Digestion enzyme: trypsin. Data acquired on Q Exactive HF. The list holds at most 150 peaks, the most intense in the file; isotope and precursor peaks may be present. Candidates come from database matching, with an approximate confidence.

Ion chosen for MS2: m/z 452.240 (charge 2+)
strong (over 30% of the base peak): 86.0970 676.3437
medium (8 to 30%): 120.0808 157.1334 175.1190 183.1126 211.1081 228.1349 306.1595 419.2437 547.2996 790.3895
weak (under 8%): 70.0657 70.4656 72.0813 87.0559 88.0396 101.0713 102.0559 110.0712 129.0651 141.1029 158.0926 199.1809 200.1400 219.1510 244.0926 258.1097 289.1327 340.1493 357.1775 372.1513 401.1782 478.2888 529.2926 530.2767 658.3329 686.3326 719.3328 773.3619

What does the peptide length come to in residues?
Number of residues: 7.

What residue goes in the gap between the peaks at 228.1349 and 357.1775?
The spacing of 129.0426 matches glutamate (E), whose residue mass is 129.0426.

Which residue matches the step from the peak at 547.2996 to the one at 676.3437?
For a gap of 129.0441, the match is glutamate (E), with residue mass 129.0426.

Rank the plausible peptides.
LNEQIMR
Match probability: 0.99
Lower-ranked matches: none

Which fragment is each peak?
86.0970 → Imm-L/I
87.0559 → Imm-N
101.0713 → Imm-Q
102.0559 → Imm-E
158.0926 → y1-NH3
175.1190 → y1
200.1400 → a2
211.1081 → b2-NH3
228.1349 → b2
244.0926 → int NE
258.1097 → int EQ
289.1327 → y2-NH3
306.1595 → y2
340.1493 → b3-NH3
357.1775 → b3
372.1513 → int NEQ
419.2437 → y3
529.2926 → y4-H2O
530.2767 → y4-NH3
547.2996 → y4
658.3329 → y5-H2O
676.3437 → y5
773.3619 → y6-NH3
790.3895 → y6

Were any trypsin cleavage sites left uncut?
The peptide contains none.

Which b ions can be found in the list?
b2 and b3.